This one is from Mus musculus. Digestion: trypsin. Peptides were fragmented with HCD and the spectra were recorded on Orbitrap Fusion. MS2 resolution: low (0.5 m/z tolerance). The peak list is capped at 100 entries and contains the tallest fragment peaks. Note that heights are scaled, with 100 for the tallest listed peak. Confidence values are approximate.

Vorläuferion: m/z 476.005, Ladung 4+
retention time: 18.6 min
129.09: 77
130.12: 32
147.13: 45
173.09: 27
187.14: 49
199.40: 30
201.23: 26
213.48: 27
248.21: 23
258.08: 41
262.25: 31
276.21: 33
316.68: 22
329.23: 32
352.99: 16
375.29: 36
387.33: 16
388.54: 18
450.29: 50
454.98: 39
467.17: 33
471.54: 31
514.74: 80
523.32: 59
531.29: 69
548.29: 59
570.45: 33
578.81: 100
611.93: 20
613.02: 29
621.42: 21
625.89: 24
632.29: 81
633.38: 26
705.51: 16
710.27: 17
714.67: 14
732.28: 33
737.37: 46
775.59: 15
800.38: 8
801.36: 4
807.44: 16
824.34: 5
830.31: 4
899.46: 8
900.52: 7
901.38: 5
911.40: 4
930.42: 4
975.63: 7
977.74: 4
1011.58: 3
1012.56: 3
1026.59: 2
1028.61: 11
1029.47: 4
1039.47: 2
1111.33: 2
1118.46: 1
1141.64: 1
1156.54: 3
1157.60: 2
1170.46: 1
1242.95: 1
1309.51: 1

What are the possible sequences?
KQREEEVEQLTGVVEK
Match confidence: 0.99

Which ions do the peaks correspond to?
mz,ion
129.09,y1-H2O or b2^2+
147.13,y1
276.21,y2
316.68,y6^2+
375.29,y3
450.29,b7^2+
471.54,p-H2O^4+
514.74,b8^2+
531.29,y5
578.81,b9^2+
632.29,y6
633.38,y6 iso1
705.51,b12-H2O^2+
714.67,b12^2+
800.38,b6
801.36,b6 iso1
899.46,b7
1011.58,b8-NH3
1028.61,b8
1029.47,b8 iso1
1156.54,b9
1157.60,b9 iso1

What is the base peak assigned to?
You are looking at b9^2+ at m/z 578.81, which corresponds to the first 9 residues (KQREEEVEQ), charge 2+.

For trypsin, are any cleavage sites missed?
Cleavage was missed after K1 and R3, for a total of 2.

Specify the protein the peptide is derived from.
A-kinase anchor protein 9 (Akap9, Q70FJ1), residues 2303 to 2318.